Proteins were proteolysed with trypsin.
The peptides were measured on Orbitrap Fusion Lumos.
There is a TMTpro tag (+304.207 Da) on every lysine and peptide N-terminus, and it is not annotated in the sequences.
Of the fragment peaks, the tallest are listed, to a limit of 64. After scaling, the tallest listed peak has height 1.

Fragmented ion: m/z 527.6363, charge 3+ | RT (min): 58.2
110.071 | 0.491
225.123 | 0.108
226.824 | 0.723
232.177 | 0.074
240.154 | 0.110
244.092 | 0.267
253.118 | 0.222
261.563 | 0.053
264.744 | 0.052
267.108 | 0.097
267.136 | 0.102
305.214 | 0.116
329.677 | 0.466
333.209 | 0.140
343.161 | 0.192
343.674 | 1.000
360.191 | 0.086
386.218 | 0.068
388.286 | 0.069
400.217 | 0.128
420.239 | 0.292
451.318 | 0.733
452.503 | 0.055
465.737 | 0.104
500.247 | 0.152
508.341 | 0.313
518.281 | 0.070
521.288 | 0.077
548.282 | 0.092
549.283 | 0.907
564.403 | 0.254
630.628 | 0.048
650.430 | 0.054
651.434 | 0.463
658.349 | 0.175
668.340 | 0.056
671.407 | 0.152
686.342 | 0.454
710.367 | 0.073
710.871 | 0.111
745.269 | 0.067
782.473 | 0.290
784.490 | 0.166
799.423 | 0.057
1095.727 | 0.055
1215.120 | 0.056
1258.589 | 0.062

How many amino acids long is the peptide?
Its length is 8 residues.

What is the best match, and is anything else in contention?
DEHLMSLK
Probability: 0.99

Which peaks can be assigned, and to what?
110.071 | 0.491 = immonium H
225.123 | 0.108 = unknown
226.824 | 0.723 = unknown
232.177 | 0.074 = unknown
240.154 | 0.110 = unknown
244.092 | 0.267 = unknown
253.118 | 0.222 = unknown
261.563 | 0.053 = unknown
264.744 | 0.052 = unknown
267.108 | 0.097 = internal EH
267.136 | 0.102 = unknown
305.214 | 0.116 = whole tag
329.677 | 0.466 = unknown
333.209 | 0.140 = unknown
343.161 | 0.192 = unknown
343.674 | 1.000 = b3(2+)
360.191 | 0.086 = unknown
386.218 | 0.068 = unknown
388.286 | 0.069 = unknown
400.217 | 0.128 = b4(2+)
420.239 | 0.292 = b1
451.318 | 0.733 = y1
452.503 | 0.055 = unknown
465.737 | 0.104 = b5(2+)
500.247 | 0.152 = b6-H2O(2+)
508.341 | 0.313 = unknown
518.281 | 0.070 = unknown
521.288 | 0.077 = a2
548.282 | 0.092 = unknown
549.283 | 0.907 = b2
564.403 | 0.254 = y2
630.628 | 0.048 = unknown
650.430 | 0.054 = unknown
651.434 | 0.463 = y3
658.349 | 0.175 = a3
668.340 | 0.056 = unknown
671.407 | 0.152 = unknown
686.342 | 0.454 = b3
710.367 | 0.073 = unknown
710.871 | 0.111 = unknown
745.269 | 0.067 = unknown
782.473 | 0.290 = y4
784.490 | 0.166 = unknown
799.423 | 0.057 = b4
1095.727 | 0.055 = unknown
1215.120 | 0.056 = unknown
1258.589 | 0.062 = unknown